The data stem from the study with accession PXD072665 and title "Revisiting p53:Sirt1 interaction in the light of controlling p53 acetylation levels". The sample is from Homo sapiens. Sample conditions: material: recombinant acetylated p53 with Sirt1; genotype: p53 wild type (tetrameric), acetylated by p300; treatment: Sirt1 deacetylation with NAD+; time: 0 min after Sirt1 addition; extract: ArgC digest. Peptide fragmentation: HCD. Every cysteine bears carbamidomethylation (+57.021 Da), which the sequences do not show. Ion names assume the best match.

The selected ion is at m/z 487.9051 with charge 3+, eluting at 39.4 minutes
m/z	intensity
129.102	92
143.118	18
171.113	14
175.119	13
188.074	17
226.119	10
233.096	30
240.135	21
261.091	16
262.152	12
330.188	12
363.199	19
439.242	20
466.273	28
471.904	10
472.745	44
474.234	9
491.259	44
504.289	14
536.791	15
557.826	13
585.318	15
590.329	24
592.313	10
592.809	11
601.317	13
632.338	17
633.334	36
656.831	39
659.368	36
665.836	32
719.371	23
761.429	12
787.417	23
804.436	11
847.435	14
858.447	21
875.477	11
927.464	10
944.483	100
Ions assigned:
y1: 175.119
y2: 262.152
y3: 363.199
y4: 491.259
y5: 590.329
y6: 719.371
y7: 847.435
y8: 944.483
y8 2+: 472.745
y9 2+: 536.791
y10 2+: 601.317
y11 2+: 665.836
b2: 261.091
y4-NH3: 474.234
y8-NH3: 927.464
y10-H2O 2+: 592.313
y11-H2O 2+: 656.831
a2: 233.096
PQ internal: 226.119
Proposed peptide: MEEKPQEVQTSR (0.99)
Modified residues: none
Chemical formula: C59H100N18O23S
Error: +0.4 ppm
Matched intensity: 51%
Bonds covered: 11 of 11
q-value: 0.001
From protein: NAD-dependent protein deacetylase sirtuin-1 (SIRT1, Q96EB6)
Protein positions: 575-586
Cleavage: one end was not made by the enzyme